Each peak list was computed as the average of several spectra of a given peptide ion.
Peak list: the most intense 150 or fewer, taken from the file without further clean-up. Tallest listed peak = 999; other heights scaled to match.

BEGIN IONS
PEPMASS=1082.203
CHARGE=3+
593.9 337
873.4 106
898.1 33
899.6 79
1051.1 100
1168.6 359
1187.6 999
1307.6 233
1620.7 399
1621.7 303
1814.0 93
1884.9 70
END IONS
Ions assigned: 593.9 b8^2 | 899.6 b5-H2O | 1307.6 y12 | 1620.7 y15 | 1621.7 y15 M+1
Best candidate: (+304.21)-TC(+57.02)IHTPGDPPMLPTDLSQSSMLSALDR
Probability: 60%
Competing matches: none of these (40%)

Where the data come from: Sample source (organism): Arabidopsis thaliana. MS2 fragmentation method: CID. MS2 resolution: low (0.5 m/z tolerance).